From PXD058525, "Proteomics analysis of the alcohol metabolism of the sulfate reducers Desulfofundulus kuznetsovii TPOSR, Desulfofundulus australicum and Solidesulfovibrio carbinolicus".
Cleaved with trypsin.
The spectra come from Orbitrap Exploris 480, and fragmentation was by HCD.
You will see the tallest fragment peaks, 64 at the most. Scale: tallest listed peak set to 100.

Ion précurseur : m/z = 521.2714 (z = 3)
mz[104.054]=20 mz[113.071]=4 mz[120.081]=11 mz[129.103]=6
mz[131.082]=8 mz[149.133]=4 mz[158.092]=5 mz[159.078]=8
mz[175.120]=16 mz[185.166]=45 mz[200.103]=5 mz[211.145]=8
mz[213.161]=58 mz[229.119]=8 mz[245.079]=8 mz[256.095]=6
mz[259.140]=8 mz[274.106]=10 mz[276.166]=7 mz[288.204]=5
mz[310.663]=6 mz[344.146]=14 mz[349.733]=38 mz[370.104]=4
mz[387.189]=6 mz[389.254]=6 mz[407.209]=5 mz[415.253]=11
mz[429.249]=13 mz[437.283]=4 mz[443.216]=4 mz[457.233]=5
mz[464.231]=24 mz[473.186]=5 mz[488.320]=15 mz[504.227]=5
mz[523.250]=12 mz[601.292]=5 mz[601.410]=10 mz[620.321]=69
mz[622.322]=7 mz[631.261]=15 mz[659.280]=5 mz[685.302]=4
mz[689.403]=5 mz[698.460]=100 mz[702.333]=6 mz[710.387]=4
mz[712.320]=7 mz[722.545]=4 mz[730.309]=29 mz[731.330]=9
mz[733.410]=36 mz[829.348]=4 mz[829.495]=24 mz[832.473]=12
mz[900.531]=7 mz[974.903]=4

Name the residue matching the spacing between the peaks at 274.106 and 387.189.
The distance between the peaks is 113.083, which fits the residue mass of leucine or isoleucine (L/I), 113.084.

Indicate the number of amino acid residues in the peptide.
15 amino acid residues.

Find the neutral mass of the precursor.
1560.792 Da; that is (m/z − 1.00728) times 3.

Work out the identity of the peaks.
y1 +R at 175.120 | y2 +T at 276.166 | y3 +M at 407.209 | y4 +G at 464.231 | y6 +VG at 620.321 | y6++ at 310.663 | y7 +L at 733.410 | y8 +V at 832.473 | b2 +AS at 159.078 | b3 +D at 274.106 | b4 +I at 387.189 | b6 +DE at 631.261 | y1-NH3 at 158.092 | y2-NH3 at 259.140 | y5-NH3 at 504.227 | b3-H2O at 256.095 | b7-H2O at 712.320 | a2 at 131.082 | DID internal at 344.146 | DEVV internal at 443.216 | IDEV internal at 457.233 | DIDE internal at 473.186 | imm M at 104.054

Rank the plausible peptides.
ASDIDEVVLVGGMTR
Posterior probability: 0.99
Probable second peptide in the scan: VLMPLVITR, charge 2, m/z 521.33; its peaks: b2 at 213.161 | y3 at 389.254 | y4 at 488.320 | y5 at 601.410 | y6 at 698.460 | y7 at 829.495